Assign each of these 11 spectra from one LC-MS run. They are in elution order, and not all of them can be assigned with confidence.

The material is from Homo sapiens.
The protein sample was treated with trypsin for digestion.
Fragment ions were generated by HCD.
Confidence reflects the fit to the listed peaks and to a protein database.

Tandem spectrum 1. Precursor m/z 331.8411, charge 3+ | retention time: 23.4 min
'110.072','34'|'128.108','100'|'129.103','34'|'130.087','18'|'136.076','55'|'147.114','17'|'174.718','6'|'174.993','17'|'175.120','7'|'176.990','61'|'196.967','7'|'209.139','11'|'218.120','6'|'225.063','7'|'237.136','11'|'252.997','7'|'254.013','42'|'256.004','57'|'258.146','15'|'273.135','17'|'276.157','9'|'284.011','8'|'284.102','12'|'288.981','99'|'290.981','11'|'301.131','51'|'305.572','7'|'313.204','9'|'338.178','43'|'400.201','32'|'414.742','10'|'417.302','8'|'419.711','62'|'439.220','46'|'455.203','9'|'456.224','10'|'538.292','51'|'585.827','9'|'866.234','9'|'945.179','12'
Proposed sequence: [Acetyl]-LYHVYEK
How sure: 0.99
Other possibilities: n/a
Assignments: 128.11 -> a_1, 419.71 -> y_6(2+), 136.08 -> imm. Y, 538.29 -> y_4, 301.13 -> internal-YH, 439.22 -> y_3, 338.18 -> y_5(2+), 129.10 -> y_1-H2O, 110.07 -> imm. H, 400.20 -> internal-YHV, 130.09 -> y_1-NH3, 273.14 -> internal-YH-CO, 147.11 -> y_1, 258.15 -> y_2-H2O, 237.14 -> internal-HV, 209.14 -> internal-HV-CO, 456.22 -> b_3, 276.16 -> y_2

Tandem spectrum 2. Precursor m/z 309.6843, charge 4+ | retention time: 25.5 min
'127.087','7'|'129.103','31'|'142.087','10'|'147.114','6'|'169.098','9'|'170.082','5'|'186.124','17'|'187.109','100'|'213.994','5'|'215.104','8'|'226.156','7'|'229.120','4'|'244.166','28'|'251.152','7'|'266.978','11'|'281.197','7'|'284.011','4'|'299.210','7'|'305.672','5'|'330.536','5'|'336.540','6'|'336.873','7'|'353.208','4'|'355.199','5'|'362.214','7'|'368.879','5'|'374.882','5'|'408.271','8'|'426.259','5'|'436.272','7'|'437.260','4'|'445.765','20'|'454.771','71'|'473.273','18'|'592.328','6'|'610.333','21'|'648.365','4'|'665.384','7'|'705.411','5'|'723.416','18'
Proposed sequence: LDVGKLHTQPK
How sure: 0.99
Other possibilities: n/a
Assignments: 187.11 -> internal-DV-CO, 454.77 -> y_8(2+), 129.10 -> y_1-H2O, 244.17 -> y_2, 610.33 -> y_5, 445.77 -> y_8-H2O(2+), 723.42 -> y_6, 473.27 -> y_4, 186.12 -> internal-GK, 215.10 -> internal-DV, 336.87 -> y_9(3+) iso1, 226.16 -> y_2-H2O, 362.21 -> y_6(2+), 436.27 -> internal-GKLH, 251.15 -> internal-LH, 299.21 -> internal-GKL, 336.54 -> y_9(3+), 592.33 -> y_5-H2O, 147.11 -> y_1, 305.67 -> y_5(2+), 705.41 -> y_6-H2O, 355.20 -> y_3-NH3, 426.26 -> y_7(2+), 374.88 -> y_10(3+), 353.21 -> y_6-H2O(2+), 229.12 -> b_2

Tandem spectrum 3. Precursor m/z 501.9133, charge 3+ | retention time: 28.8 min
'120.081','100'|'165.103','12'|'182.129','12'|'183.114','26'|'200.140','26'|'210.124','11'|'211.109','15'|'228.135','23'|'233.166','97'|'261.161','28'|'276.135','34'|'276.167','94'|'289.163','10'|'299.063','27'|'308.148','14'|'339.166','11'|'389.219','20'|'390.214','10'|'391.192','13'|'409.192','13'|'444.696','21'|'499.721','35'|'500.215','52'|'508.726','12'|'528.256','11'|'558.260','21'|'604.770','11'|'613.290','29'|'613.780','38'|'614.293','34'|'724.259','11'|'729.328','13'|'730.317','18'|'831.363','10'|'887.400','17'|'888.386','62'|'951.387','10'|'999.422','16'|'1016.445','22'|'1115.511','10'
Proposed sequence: LFQVQGTDSHN[Deamidated]TR
How sure: 0.99
Other possibilities: n/a
Assignments: 120.08 -> imm. F, 233.17 -> a_2, 276.17 -> y_2, 888.39 -> y_8, 500.22 -> y_9-NH3(2+), 613.78 -> y_11-NH3(2+), 499.72 -> y_9-H2O(2+), 276.14 -> internal-FQ, 613.29 -> y_11-H2O(2+), 261.16 -> b_2, 200.14 -> internal-QV-CO, 228.14 -> internal-QV, 1016.45 -> y_9, 444.70 -> y_8(2+), 558.26 -> y_10(2+), 389.22 -> b_3, 730.32 -> y_6, 999.42 -> y_9-NH3, 308.15 -> y_5(2+), 391.19 -> y_3, 508.73 -> y_9(2+), 528.26 -> y_4, 831.36 -> y_7, 1115.51 -> y_10

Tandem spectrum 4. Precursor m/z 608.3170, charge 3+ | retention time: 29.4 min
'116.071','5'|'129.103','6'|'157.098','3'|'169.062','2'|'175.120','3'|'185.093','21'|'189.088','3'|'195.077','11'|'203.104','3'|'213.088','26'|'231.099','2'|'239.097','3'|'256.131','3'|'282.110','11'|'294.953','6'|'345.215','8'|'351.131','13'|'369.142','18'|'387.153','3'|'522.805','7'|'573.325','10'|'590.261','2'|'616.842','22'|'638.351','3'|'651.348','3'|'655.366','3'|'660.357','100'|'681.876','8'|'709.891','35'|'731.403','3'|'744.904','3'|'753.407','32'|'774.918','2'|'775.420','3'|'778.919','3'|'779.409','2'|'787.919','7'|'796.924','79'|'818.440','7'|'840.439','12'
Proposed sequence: [Acetyl]-TSSSVSSTSATINGGLRR
How sure: 0.99
Other possibilities: n/a
Assignments: 660.36 -> y_13(2+), 796.92 -> y_16(2+), 709.89 -> y_14(2+), 753.41 -> y_15(2+), 213.09 -> b_2-H2O, 616.84 -> y_12(2+), 840.44 -> y_17(2+), 573.33 -> y_11(2+), 787.92 -> y_16-H2O(2+), 522.81 -> y_10(2+), 116.07 -> a_1, 189.09 -> internal-ST, 203.10 -> a_2, 175.12 -> y_1, 655.37 -> y_6-NH3, 387.15 -> b_4-H2O, 651.35 -> y_13-H2O(2+), 231.10 -> b_2

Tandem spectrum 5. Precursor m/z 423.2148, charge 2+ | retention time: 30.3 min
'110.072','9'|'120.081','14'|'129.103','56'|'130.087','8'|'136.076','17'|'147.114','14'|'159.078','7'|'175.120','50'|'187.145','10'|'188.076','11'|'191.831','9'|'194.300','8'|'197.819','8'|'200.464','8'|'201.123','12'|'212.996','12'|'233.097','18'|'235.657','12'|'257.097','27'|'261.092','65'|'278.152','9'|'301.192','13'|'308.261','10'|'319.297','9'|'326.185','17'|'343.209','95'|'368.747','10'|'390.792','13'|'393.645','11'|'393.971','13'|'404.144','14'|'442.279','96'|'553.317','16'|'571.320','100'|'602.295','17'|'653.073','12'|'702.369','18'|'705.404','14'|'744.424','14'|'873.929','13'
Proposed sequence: [Acetyl]-TMEVPAR
How sure: 0.99
Other possibilities: n/a
Assignments: 571.32 -> y_5, 442.28 -> y_4, 343.21 -> y_3, 261.09 -> internal-ME, 175.12 -> y_1, 257.10 -> b_2-H2O, 233.10 -> internal-ME-CO, 702.37 -> y_6, 326.19 -> y_3-NH3, 553.32 -> y_5-H2O, 404.14 -> b_3

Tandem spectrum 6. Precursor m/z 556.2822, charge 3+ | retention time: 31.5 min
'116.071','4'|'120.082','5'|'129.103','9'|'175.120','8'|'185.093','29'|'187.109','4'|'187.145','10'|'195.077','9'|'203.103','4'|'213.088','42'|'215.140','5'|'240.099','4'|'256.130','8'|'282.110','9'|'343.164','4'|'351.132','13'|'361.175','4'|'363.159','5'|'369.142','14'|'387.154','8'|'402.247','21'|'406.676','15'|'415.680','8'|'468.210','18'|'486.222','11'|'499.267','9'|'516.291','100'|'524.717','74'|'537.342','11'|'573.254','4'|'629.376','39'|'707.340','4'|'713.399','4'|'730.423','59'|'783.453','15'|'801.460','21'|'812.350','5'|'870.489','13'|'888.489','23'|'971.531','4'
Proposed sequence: [Acetyl]-TSSSVSSTSATINGGLR
How sure: 0.90
Other possibilities: n/a
Assignments: 516.29 -> y_5, 730.42 -> y_7, 213.09 -> b_2-H2O, 629.38 -> y_6, 888.49 -> y_9, 402.25 -> y_4, 801.46 -> y_8, 783.45 -> y_8-H2O, 870.49 -> y_9-H2O, 486.22 -> b_5-H2O, 187.15 -> internal-TI-CO, 499.27 -> y_5-NH3, 387.15 -> b_4-H2O, 175.12 -> y_1, 215.14 -> internal-TI, 116.07 -> a_1, 361.18 -> internal-SSSV, 203.10 -> a_2, 713.40 -> y_7-NH3, 971.53 -> y_10-H2O, 573.25 -> b_6-H2O, 187.11 -> internal-SV

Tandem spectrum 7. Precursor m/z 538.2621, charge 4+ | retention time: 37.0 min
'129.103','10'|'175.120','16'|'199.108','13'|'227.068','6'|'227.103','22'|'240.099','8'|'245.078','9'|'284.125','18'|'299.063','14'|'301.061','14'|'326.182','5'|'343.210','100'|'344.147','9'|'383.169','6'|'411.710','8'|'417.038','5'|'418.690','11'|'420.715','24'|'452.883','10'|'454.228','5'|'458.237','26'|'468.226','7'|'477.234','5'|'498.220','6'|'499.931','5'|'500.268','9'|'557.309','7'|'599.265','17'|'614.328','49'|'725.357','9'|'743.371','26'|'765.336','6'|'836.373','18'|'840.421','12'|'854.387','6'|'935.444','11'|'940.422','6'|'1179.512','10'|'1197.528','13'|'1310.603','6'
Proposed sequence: EQLM[Oxidation]HQAVEDLPEGVDPAR
How sure: 0.99
Other possibilities: n/a
Assignments: 343.21 -> y_3, 614.33 -> y_6, 458.24 -> y_4, 743.37 -> y_7, 420.72 -> y_8(2+), 227.10 -> internal-PE, 284.13 -> internal-PEG, 836.37 -> b_7-H2O, 599.27 -> b_10(2+), 175.12 -> y_1, 199.11 -> internal-PE-CO, 1197.53 -> b_10, 840.42 -> y_8, 935.44 -> b_8-H2O, 418.69 -> b_7-H2O(2+), 1179.51 -> b_10-H2O, 725.36 -> y_7-H2O, 245.08 -> internal-ED, 344.15 -> internal-VED, 240.10 -> b_2-H2O, 411.71 -> y_8-H2O(2+), 468.23 -> b_8-H2O(2+), 557.31 -> y_5, 498.22 -> internal-PEGVD, 383.17 -> b_6-H2O(2+), 1310.60 -> b_11, 854.39 -> b_7, 765.34 -> b_6-H2O, 227.07 -> internal-ED-H2O, 477.23 -> b_8(2+), 454.23 -> b_4-CH4SO, 326.18 -> y_3-NH3

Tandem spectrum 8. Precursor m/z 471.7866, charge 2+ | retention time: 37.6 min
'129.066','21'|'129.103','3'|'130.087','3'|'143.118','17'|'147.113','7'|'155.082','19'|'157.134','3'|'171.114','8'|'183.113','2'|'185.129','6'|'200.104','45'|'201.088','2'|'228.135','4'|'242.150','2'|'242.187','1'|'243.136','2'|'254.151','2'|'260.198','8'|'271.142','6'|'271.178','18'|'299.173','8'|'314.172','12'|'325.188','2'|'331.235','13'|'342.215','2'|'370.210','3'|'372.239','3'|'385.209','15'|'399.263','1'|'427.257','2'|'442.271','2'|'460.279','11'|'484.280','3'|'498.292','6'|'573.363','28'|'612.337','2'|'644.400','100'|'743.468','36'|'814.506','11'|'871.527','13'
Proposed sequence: AGAVALQ[Deamidated]ALK
How sure: 0.99
Other possibilities: n/a
Assignments: 644.40 -> y_6, 200.10 -> b_3, 743.47 -> y_7, 573.36 -> y_5, 129.07 -> b_2, 271.18 -> a_4, 143.12 -> internal-AV-CO, 385.21 -> internal-ALQ[Deamidated]A, 871.53 -> y_9, 331.24 -> y_3, 314.17 -> internal-ALQ[Deamidated], 460.28 -> y_4, 814.51 -> y_8, 299.17 -> b_4, 171.11 -> internal-AV, 260.20 -> y_2, 147.11 -> y_1, 185.13 -> internal-AL, 228.14 -> internal-GAV, 372.24 -> y_7(2+), 157.13 -> internal-AL-CO, 129.10 -> y_1-H2O, 370.21 -> b_5, 130.09 -> y_1-NH3, 342.22 -> a_5, 201.09 -> internal-Q[Deamidated]A, 242.15 -> internal-AVA, 442.27 -> y_4-H2O, 427.26 -> internal-LQ[Deamidated]AL, 243.14 -> internal-LQ[Deamidated], 612.34 -> b_7, 242.19 -> y_2-H2O

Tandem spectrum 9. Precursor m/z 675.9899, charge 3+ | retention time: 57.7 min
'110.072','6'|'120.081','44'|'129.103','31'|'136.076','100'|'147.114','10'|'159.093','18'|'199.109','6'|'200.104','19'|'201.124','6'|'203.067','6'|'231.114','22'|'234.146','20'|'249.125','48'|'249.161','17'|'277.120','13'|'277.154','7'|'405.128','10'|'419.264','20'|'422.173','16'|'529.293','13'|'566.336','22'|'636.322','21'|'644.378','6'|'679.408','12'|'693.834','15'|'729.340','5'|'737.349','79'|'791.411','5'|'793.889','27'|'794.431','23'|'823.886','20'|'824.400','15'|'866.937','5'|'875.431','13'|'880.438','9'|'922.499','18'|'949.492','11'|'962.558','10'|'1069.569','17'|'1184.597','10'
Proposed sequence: EFYLSDSDFQDIFGKSK
How sure: 0.99
Other possibilities: n/a
Assignments: 136.08 -> imm. Y, 737.35 -> y_13(2+), 249.13 -> a_2, 120.08 -> imm. F, 129.10 -> y_1-H2O, 793.89 -> y_14(2+), 794.43 -> y_7, 566.34 -> y_5, 636.32 -> y_11(2+), 234.15 -> y_2, 419.26 -> y_4, 922.50 -> y_8, 1069.57 -> y_9, 249.16 -> internal-YL-CO, 422.17 -> b_3-H2O, 693.83 -> y_12(2+), 875.43 -> y_15(2+), 277.12 -> b_2, 679.41 -> y_6, 147.11 -> y_1, 405.13 -> internal-SDSD, 1184.60 -> y_10, 277.15 -> internal-YL, 201.12 -> internal-LS, 203.07 -> internal-SD

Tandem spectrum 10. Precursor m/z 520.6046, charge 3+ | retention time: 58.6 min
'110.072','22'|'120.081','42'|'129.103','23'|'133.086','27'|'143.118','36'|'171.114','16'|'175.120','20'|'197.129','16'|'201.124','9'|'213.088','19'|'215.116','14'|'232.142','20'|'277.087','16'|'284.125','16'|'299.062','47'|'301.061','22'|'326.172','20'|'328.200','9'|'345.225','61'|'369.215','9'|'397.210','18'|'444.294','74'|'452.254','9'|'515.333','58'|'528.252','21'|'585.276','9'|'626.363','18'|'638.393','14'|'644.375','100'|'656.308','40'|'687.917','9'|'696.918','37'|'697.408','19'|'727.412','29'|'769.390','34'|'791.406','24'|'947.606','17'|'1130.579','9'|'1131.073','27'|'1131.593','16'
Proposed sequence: APDLMQIM[Oxidation]EAVLGR
How sure: 0.99
Other possibilities: n/a
Assignments: 644.38 -> y_6, 444.29 -> y_4, 345.23 -> y_3, 515.33 -> y_5, 656.31 -> b_6, 143.12 -> internal-AV-CO, 769.39 -> b_7, 727.41 -> y_7-CH4SO, 791.41 -> y_7, 528.25 -> b_5, 232.14 -> y_2, 175.12 -> y_1, 326.17 -> internal-PDL, 213.09 -> internal-PD, 626.36 -> y_6-H2O, 397.21 -> b_4, 171.11 -> internal-AV, 284.13 -> b_3, 277.09 -> internal-M[Oxidation]E, 215.12 -> y_2-NH3, 328.20 -> y_3-NH3, 369.22 -> a_4, 585.28 -> internal-PDLMQ

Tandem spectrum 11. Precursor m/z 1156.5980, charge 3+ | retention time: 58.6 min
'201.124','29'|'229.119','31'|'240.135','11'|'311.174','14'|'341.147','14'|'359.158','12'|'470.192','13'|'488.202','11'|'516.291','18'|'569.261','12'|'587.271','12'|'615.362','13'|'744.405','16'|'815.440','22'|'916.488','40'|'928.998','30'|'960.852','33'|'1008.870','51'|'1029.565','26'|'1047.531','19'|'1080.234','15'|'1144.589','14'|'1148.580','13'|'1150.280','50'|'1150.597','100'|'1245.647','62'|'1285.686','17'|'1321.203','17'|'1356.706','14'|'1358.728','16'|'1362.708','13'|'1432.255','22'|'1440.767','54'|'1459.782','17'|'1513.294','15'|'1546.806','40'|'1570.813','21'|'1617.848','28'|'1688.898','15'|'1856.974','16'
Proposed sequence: EVVDGSPAAASTISEITAEVNNLRLSRWPGNGR as its M+1 isotope
How sure: 0.60
Other possibilities: another sequence or form, 0.40
Assignments: 1150.60 -> precursor-NH3(3+), 1440.77 -> y_27(2+), 229.12 -> b_2, 201.12 -> a_2, 1432.26 -> y_27-NH3(2+), 1285.69 -> y_23(2+), 1321.20 -> y_24(2+), 1080.23 -> y_31(3+), 311.17 -> internal-PAAA, 587.27 -> b_6, 569.26 -> b_6-H2O, 359.16 -> internal-VDGS, 240.14 -> internal-PAA